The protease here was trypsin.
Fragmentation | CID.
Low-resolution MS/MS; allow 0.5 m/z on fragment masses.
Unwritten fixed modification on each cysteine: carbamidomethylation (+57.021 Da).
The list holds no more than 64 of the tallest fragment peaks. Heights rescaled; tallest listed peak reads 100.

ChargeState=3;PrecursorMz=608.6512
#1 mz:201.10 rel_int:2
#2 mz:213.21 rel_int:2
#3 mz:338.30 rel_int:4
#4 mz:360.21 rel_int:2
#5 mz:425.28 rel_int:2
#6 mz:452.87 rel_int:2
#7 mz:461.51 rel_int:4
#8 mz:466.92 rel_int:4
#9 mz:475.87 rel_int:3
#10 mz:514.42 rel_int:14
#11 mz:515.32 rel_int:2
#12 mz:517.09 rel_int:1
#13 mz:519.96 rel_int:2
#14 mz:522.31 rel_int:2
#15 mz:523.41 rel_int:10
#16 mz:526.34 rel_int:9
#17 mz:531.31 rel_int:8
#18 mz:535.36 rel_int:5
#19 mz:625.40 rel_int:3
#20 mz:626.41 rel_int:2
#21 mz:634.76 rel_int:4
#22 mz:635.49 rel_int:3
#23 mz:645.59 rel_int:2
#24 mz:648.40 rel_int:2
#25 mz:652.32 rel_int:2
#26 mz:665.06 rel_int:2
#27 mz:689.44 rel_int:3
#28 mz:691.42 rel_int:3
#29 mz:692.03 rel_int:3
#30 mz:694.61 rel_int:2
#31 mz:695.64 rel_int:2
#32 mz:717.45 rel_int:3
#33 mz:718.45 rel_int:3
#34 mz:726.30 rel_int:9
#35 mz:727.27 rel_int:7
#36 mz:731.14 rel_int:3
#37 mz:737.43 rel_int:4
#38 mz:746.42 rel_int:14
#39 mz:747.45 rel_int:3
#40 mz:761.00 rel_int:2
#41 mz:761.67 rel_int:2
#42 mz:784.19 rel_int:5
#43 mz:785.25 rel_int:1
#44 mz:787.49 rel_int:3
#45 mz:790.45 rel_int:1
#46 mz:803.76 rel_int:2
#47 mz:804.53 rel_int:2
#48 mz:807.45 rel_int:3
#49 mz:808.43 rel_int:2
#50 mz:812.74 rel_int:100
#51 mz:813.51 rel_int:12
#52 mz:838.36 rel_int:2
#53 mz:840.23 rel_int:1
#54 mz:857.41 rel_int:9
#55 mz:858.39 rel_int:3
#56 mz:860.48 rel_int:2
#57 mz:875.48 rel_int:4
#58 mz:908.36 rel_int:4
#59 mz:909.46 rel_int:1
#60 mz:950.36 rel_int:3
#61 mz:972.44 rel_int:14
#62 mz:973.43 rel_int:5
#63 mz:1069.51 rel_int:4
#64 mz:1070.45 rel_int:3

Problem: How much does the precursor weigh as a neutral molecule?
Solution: 1822.932 Da [(m/z − 1.00728) × 3].

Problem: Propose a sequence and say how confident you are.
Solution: SLGNAIYLSDDADTIKK, probability 0.99

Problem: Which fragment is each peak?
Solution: 634.76 (y11++); 784.19 (y14++); 523.41 (y14+++); 812.74 (y15++)

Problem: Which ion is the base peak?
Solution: At m/z 812.74: y15++, corresponding to the last 15 residues (GNAIYLSDDADTIKK), charge 2+.